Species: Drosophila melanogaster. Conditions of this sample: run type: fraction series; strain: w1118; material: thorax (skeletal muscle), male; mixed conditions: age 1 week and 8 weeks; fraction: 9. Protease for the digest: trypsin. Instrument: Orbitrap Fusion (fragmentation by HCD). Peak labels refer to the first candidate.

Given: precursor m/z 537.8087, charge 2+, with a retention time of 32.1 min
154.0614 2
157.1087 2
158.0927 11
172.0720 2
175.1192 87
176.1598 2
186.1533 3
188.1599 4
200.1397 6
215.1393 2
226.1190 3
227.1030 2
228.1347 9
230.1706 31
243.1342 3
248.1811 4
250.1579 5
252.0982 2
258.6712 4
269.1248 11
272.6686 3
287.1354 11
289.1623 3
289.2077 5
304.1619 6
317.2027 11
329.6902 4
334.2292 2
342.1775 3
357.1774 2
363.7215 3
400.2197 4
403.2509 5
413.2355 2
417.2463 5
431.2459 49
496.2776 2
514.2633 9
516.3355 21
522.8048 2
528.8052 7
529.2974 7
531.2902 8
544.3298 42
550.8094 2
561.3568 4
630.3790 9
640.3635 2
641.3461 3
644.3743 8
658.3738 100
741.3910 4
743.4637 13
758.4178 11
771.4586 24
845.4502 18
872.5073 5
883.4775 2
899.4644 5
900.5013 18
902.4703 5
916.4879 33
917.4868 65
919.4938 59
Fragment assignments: 157.11 (y1-H2O), 158.09 (y1-NH3), 175.12 (y1), 200.14 (internal-NI-CO), 215.14 (internal-IE-CO), 228.13 (internal-NI), 230.17 (cleaved tag), 243.13 (internal-IE), 287.14 (y2-NH3), 289.21 (a1), 304.16 (y2), 317.20 (b1), 342.18 (internal-NIN), 357.18 (internal-NIE), 400.22 (y3-NH3), 403.25 (a2), 413.24 (b2-H2O), 417.25 (y3), 431.25 (b2), 514.26 (y4-NH3), 516.34 (a3), 528.81 (precursor-H2O 2+), 529.30 (precursor-NH3 2+), 531.29 (y4), 544.33 (b3), 630.38 (a4), 640.36 (b4-H2O), 641.35 (b4-NH3), 644.37 (y5), 658.37 (b4), 741.39 (y6-NH3), 743.46 (a5), 758.42 (y6), 771.46 (b5), 872.51 (a6), 883.48 (b6-NH3), 900.50 (b6)
Possible identities: {"[+229.1629]-SNINIER": "firm, 99%"}
Mods: a TMT 6/10/11-plex tag on the N-terminus; Error: -0.3 ppm; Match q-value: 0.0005; Observed mass: 1073.603 Da; Order taken from the database: none